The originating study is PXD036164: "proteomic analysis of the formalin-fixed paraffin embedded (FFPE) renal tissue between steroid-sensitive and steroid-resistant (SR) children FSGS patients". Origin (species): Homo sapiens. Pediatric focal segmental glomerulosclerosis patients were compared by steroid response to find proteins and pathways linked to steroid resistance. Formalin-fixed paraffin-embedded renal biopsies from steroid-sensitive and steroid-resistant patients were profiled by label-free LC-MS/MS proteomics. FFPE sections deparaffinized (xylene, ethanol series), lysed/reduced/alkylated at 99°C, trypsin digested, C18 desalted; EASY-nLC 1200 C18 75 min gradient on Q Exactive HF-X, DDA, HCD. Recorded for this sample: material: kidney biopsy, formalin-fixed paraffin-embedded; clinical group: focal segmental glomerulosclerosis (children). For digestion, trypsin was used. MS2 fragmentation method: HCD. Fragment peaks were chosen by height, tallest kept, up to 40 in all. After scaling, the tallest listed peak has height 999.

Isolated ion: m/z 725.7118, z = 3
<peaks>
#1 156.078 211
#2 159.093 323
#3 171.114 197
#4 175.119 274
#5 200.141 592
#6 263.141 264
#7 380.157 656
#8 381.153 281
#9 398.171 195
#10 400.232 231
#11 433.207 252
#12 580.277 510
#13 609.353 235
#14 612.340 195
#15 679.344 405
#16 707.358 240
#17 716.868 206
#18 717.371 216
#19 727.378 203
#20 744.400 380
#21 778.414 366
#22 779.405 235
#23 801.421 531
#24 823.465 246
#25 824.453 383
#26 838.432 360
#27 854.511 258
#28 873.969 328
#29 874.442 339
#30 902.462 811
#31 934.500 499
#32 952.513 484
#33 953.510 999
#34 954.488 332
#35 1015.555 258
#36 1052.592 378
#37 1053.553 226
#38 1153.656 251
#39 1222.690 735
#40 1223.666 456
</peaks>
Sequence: GC[Carbamidomethyl]AAILDTGTSLITGPTEEIR
How sure: 0.90
Formula: C91H155N25O34S | Explained intensity: 17% | Cleavages seen: 5 of 20 | Source protein: Napsin-A (NAPSA, O96009) | Protein positions: 277-297 | Observed mass: 2174.114 Da | Residues the ladder does not order: G1-L12, P16-I20
Explained peaks: 175.119 [y1]; 727.378 [y6-NH3]; 744.400 [y6]; 801.421 [y7]; 902.462 [y8]; 1015.555 [y9]